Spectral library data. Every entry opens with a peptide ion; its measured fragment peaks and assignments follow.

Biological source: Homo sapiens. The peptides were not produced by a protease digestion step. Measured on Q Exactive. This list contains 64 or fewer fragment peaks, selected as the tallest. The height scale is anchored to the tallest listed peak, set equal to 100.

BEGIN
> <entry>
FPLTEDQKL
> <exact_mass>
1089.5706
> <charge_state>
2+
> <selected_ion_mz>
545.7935
#mass/charge,RA,Annotation
120.081,100,imm. F
943.510,91,y_8+
136.076,56,
129.102,55,
183.149,53,
733.367,51,y_6+
905.369,47,
182.081,42,
846.454,42,y_7+
235.120,41,
166.086,40,
876.428,40,
927.504,38,
211.144,37,
331.098,36,
186.124,35,
1090.599,34,
253.116,25,
831.403,24,
834.328,23,
245.129,23,b_2+
809.343,23,
732.398,22,
523.715,21,
217.134,21,a_2+
354.650,21,
240.134,20,
925.493,19,y_8-H2O+
157.097,18,
185.092,18,
692.271,17,
320.127,16,
132.102,16,y_1+
709.307,15,
439.147,15,
604.279,15,
213.087,14,
501.716,14,
260.197,14,y_2+
807.328,14,
261.124,13,
371.231,13,y_3-NH3+
779.349,13,
517.332,13,
507.245,13,
510.142,13,
624.258,12,
169.097,12,
715.361,12,y_6-H2O+
354.148,11,
808.318,11,
171.113,11,
536.220,11,
356.147,11,
263.107,11,
217.082,11,
492.939,11,
1016.426,11,
165.055,10,
388.256,10,y_3+
739.340,10,
632.326,10,y_5+
556.264,10,int. PLTED
169.134,10,
END
Match probability: 0.99

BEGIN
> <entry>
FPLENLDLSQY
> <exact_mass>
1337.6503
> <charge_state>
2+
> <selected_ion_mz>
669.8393
#mass/charge,RA,Annotation
829.409,100,b_7+
136.076,61,imm. Y
120.079,45,imm. F
182.081,45,y_1+
721.046,36,
928.417,34,
359.027,34,
292.131,22,y_2-H2O+
165.055,21,
1041.500,21,
1011.507,20,b_9-H2O+
293.113,19,y_2-NH3+
216.098,16,int. SQ
714.370,16,
841.372,16,
129.102,13,
166.087,13,
492.780,12,
567.307,12,
298.178,12,
340.188,12,int. PLE
136.062,11,
152.057,11,
380.143,11,y_3-NH3+
811.410,11,b_7-H2O+
247.109,10,
217.134,10,a_2+
682.343,10,int. PLENLD
211.145,10,int. PL
1140.567,9,b_10-NH3+
994.498,9,
1059.513,9,
183.149,9,int. PL-CO
601.303,9,b_5+
993.482,8,
431.087,8,
245.129,8,b_2+
942.496,8,b_8+
201.124,8,int. LS
914.512,8,
487.255,8,b_4+
355.070,8,
517.857,7,
1274.253,7,
768.387,7,
123.186,7,
454.233,7,int. PLEN
263.139,7,
433.229,7,
251.101,7,
229.119,7,int. LD
263.104,7,
133.087,7,
846.409,6,
492.700,6,
345.147,6,
181.061,6,
301.061,5,
247.143,5,
277.116,5,
362.136,5,
167.056,5,
539.325,5,
225.044,5,
END
Match probability: 0.99

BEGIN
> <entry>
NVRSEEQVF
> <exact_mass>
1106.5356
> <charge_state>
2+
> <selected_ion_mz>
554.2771
#mass/charge,RA,Annotation
843.392,100,b_7+
733.363,100,
970.544,57,
1042.495,45,
760.409,39,
715.337,37,b_6+
806.449,27,
969.446,20,
969.511,20,
914.469,19,a_8+
1089.597,19,
166.086,18,y_1+
942.467,17,b_8+
959.457,17,
862.408,16,
732.358,15,
120.077,15,
521.284,14,
815.403,13,a_7+
245.096,11,
586.296,11,b_5+
273.135,11,
374.136,10,
310.138,10,
235.119,10,
181.097,10,
953.522,10,
136.076,9,
183.149,9,
1072.578,9,
805.439,8,
330.192,8,
301.129,8,
895.430,7,
873.490,7,
182.081,6,
690.414,6,
493.022,5,
186.124,5,a_2+
323.147,5,
265.154,5,y_2+
856.456,5,
743.385,5,
968.503,5,
497.246,5,y_8++
129.102,4,
630.287,4,
943.457,4,
165.055,4,
138.066,4,
227.103,4,
292.130,4,
697.324,4,b_6-H2O+
437.153,4,
282.107,3,
358.173,3,b_6++
211.145,3,
687.333,3,
636.308,3,
894.429,3,y_7+
422.206,3,b_7++
123.247,3,
348.201,3,
536.229,3,
END
Match probability: 0.99